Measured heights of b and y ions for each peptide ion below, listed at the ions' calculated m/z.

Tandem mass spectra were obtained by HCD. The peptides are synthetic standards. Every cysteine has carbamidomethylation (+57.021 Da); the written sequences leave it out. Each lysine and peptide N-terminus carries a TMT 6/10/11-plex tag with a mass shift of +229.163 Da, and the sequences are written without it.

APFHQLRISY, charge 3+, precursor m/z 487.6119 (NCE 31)
{182.081, 8} [y1]
{269.113, 4} [y2]
{301.207, 26} [b1]
{341.697, 12} [b4^2]
{398.260, 9} [b2]
{405.727, 15} [b5^2]
{458.754, 14} [y7^2]
{462.269, 1} [b6^2]
{538.298, 7} [y4]
{540.319, 6} [b7^2]
{545.328, 100} [b3]
{580.814, 4} [y9^2]
{596.861, 2} [b8^2]
{640.377, 7} [b9^2]
{651.382, 41} [y5]
{682.387, 14} [b4]
{779.441, 81} [y6]
{916.500, 12} [y7]

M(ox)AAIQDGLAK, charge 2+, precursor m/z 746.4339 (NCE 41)
{376.276, 96} [y1]
{377.206, 11} [b1]
{447.313, 58} [y2]
{448.243, 9} [b2]
{519.280, 15} [b3]
{560.397, 14} [y3]
{617.418, 100} [y4]
{632.364, 8} [b4]
{860.504, 23} [y6]
{973.588, 15} [y7]
{1044.625, 10} [y8]
{1115.662, 18} [y9]

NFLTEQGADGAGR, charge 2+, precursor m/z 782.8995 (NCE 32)
{175.119, 10} [y1]
{232.140, 2} [y2]
{303.178, 2} [y3]
{344.213, 25} [b1]
{360.199, 100} [y4]
{475.226, 5} [y5]
{491.282, 23} [b2]
{546.263, 2} [y6]
{603.284, 7} [y7]
{604.366, 22} [b3]
{705.413, 13} [b4]
{731.343, 11} [y8]
{834.456, 17} [b5]
{860.386, 7} [y9]
{961.433, 15} [y10]
{962.514, 9} [b6]
{1019.536, 5} [b7]
{1074.517, 11} [y11]
{1090.573, 5} [b8]
{1205.600, 26} [b9]
{1221.586, 10} [y12]
{1262.621, 2} [b10]
{1333.659, 2} [b11]
{1390.680, 4} [b12]

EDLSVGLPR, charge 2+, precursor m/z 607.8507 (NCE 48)
{175.119, 45} [y1]
{271.176, 2} [y5^2]
{272.172, 43} [y2]
{359.213, 27} [b1]
{385.256, 5} [y3]
{442.277, 14} [y4]
{474.240, 100} [b2]
{541.346, 6} [y5]
{587.324, 40} [b3]
{628.378, 8} [y6]
{674.356, 74} [b4]
{741.462, 44} [y7]
{773.424, 16} [b5]
{830.446, 36} [b6]
{856.489, 7} [y8]
{943.530, 1} [b7]

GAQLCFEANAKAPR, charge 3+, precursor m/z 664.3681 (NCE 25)
{120.081, 9} [Imm-F]
{175.119, 8} [y1]
{272.172, 11} [y2]
{287.192, 5} [b1]
{343.209, 7} [y3]
{350.737, 4} [y4^2]
{358.229, 8} [b2]
{443.277, 6} [y6^2]
{478.796, 100} [y7^2]
{486.287, 11} [b3]
{599.371, 18} [b4]
{616.851, 9} [y9^2]
{696.866, 11} [y10^2]
{700.467, 4} [y4]
{753.408, 10} [y11^2]
{759.402, 20} [b5]
{771.504, 3} [y5]
{817.438, 11} [y12^2]
{824.948, 19} [b11^2]
{852.956, 8} [y13^2]
{860.466, 27} [b12^2]
{885.547, 6} [y6]
{906.471, 6} [b6]
{908.993, 11} [b13^2]
{956.584, 7} [y7]
{1035.513, 29} [b7]
{1085.626, 4} [y8]
{1106.550, 4} [b8]
{1220.593, 2} [b9]
{1232.695, 3} [y9]

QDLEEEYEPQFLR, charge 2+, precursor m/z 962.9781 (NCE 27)
{175.119, 27} [y1]
{288.203, 4} [y2]
{358.229, 28} [b1]
{435.271, 4} [y3]
{473.256, 74} [b2]
{586.340, 19} [b3]
{660.383, 99} [y5]
{715.382, 28} [b4]
{789.425, 9} [y6]
{844.425, 24} [b5]
{952.489, 25} [y7]
{973.468, 36} [b6]
{1081.531, 20} [y8]
{1136.531, 20} [b7]
{1210.574, 23} [y9]
{1265.573, 100} [b8]
{1339.616, 12} [y10]
{1452.701, 45} [y11]
{1490.685, 7} [b10]
{1567.728, 23} [y12]
{1637.753, 4} [b11]
{1750.837, 7} [b12]

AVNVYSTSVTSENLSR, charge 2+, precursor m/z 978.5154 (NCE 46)
{175.119, 34} [y1]
{262.151, 9} [y2]
{301.207, 100} [b1]
{375.235, 6} [y3]
{400.276, 48} [b2]
{489.278, 16} [y4]
{514.319, 83} [b3]
{613.387, 41} [b4]
{618.321, 3} [y5]
{705.353, 4} [y6]
{776.450, 16} [b5]
{806.400, 3} [y7]
{863.482, 7} [b6]
{905.469, 2} [y8]
{992.501, 2} [y9]
{1051.562, 2} [b8]
{1093.548, 2} [y10]
{1180.580, 2} [y11]
{1343.644, 1} [y12]

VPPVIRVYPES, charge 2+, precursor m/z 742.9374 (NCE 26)
{329.239, 87} [b1]
{332.145, 5} [y3]
{426.291, 1} [b2]
{446.303, 2} [b6^2]
{495.209, 1} [y4]
{495.837, 1} [b7^2]
{530.295, 1} [y9^2]
{577.368, 5} [b8^2]
{578.822, 31} [y10^2]
{622.413, 2} [b4]
{690.416, 12} [b10^2]
{1059.583, 5} [y9]
{1153.729, 1} [b8]
{1156.636, 100} [y10]

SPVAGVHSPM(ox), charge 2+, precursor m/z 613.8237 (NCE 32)
{166.053, 13} [y1]
{263.106, 100} [y2]
{317.202, 13} [b1]
{350.138, 23} [y3]
{439.258, 37} [b7^2]
{482.774, 44} [b8^2]
{487.197, 7} [y4]
{513.323, 7} [b3]
{531.301, 8} [b9^2]
{584.361, 11} [b4]
{641.382, 39} [b5]
{643.287, 1} [y6]
{714.324, 1} [y7]
{740.450, 89} [b6]
{877.509, 39} [b7]
{910.445, 3} [y9]
{964.541, 36} [b8]

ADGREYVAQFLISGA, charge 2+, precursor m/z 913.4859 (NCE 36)
{147.076, 4} [y2]
{234.108, 8} [y3]
{301.207, 3} [b1]
{416.234, 14} [b2]
{510.769, 5} [b7^2]
{546.288, 9} [b8^2]
{610.317, 95} [b9^2]
{629.357, 2} [b4]
{677.362, 1} [y12^2]
{683.851, 100} [b10^2]
{705.872, 5} [y13^2]
{740.393, 73} [b11^2]
{758.399, 1} [b5]
{796.935, 16} [b12^2]
{840.451, 6} [b13^2]
{868.962, 3} [b14^2]
{1020.531, 3} [b7]
{1091.568, 4} [b8]
{1219.627, 8} [b9]
{1366.695, 7} [b10]
{1410.738, 5} [y13]
{1479.779, 4} [b11]

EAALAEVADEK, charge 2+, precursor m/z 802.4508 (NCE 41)
{359.213, 65} [b1]
{376.276, 33} [y1]
{430.250, 71} [b2]
{501.287, 100} [b3]
{505.318, 51} [y2]
{614.371, 55} [b4]
{620.345, 15} [y3]
{685.408, 40} [b5]
{691.382, 17} [y4]
{790.451, 12} [y5]
{814.451, 47} [b6]
{913.519, 9} [b7]
{919.493, 7} [y6]
{984.556, 3} [b8]
{990.531, 10} [y7]
{1099.583, 9} [b9]
{1103.615, 4} [y8]
{1174.652, 3} [y9]
{1228.626, 2} [b10]
{1245.689, 2} [y10]

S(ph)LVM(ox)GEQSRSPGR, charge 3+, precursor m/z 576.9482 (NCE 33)
{175.119, 48} [y1]
{286.667, 13} [y5^2]
{329.193, 32} [y3]
{330.183, 13} [y6^2]
{394.212, 100} [y7^2]
{397.169, 46} [b1]
{416.225, 38} [y4]
{458.733, 3} [y8^2]
{487.244, 39} [y9^2]
{510.253, 7} [b2]
{560.762, 40} [y10^2]
{609.321, 77} [b3]
{657.310, 8} [b9^2]
{666.838, 42} [y12^2]
{700.826, 5} [b10^2]
{756.356, 16} [b4]
{777.863, 13} [b12^2]
{813.378, 8} [b5]
{942.421, 9} [b6]

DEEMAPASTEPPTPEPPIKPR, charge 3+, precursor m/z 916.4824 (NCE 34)
{175.119, 3} [y1]
{272.172, 6} [y2]
{345.197, 15} [b1]
{420.287, 2} [y5^2]
{468.813, 45} [y6^2]
{474.240, 8} [b2]
{581.861, 23} [y8^2]
{603.282, 20} [b3]
{632.385, 3} [y9^2]
{680.911, 8} [y10^2]
{729.438, 67} [y11^2]
{734.323, 34} [b4]
{805.360, 100} [b5]
{839.566, 4} [y5]
{936.619, 48} [y6]
{973.450, 15} [b7]
{1060.482, 5} [b8]
{1161.530, 3} [b9]
{1162.715, 28} [y8]
{1290.572, 26} [b10]
{1360.815, 15} [y10]
{1457.868, 14} [y11]